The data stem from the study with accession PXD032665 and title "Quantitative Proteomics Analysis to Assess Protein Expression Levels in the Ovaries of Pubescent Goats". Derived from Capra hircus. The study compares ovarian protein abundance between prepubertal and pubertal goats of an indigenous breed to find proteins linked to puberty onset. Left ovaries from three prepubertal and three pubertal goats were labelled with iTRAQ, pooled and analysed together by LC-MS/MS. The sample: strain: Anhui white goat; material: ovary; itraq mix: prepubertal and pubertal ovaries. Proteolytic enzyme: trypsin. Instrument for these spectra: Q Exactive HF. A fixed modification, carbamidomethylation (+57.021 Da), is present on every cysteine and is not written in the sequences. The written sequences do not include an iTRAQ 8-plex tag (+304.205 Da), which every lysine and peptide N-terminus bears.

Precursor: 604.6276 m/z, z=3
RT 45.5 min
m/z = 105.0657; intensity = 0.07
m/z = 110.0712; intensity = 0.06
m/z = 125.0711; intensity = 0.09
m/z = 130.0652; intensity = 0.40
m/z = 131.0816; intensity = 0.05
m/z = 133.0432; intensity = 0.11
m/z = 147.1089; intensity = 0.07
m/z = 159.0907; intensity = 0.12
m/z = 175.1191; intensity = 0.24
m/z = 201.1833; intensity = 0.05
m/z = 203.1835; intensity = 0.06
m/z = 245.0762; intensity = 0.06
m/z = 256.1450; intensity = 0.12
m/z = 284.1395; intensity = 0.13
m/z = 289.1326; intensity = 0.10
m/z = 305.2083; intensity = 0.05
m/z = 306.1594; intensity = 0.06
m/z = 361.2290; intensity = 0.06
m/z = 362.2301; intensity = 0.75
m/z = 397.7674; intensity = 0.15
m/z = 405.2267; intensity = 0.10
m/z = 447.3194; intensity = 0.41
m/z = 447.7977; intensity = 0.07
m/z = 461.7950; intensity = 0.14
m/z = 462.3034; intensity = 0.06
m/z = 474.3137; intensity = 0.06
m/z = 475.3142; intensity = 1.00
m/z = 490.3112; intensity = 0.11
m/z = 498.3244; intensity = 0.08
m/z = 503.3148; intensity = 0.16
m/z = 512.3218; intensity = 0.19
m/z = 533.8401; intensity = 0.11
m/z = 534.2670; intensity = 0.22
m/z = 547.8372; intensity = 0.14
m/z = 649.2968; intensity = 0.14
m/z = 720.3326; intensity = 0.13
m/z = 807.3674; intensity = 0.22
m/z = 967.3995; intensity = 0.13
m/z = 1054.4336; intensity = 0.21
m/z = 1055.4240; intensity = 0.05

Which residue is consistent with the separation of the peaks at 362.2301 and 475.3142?
For a gap of 113.0841, the match is leucine or isoleucine (L/I), with residue mass 113.0841.

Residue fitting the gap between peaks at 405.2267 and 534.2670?
The gap is 129.0403, which matches glutamate (E), residue mass 129.0426.

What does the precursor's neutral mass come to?
Taking the proton mass 1.00728 off the m/z and then multiplying by 3 gives 1810.861 Da.

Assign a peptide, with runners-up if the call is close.
GLPWSCSADEVMR
Reliability: 0.99

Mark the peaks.
133.0432 (immonium C(cam)) | 159.0907 (immonium W) | 175.1191 (y1) | 245.0762 (internal DE) | 256.1450 (internal PW-CO) | 284.1395 (internal PW) | 289.1326 (y2-NH3) | 306.1594 (y2) | 362.2301 (b1) | 405.2267 (y3) | 447.3194 (a2) | 475.3142 (b2) | 534.2670 (y4) | 649.2968 (y5) | 720.3326 (y6) | 807.3674 (y7) | 967.3995 (y8) | 1054.4336 (y9)

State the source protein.
RRM domain-containing protein (A0A8C2R092), residues 17 to 29 (not unique: other genes encoding it, 4).

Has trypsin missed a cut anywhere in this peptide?
No missed sites.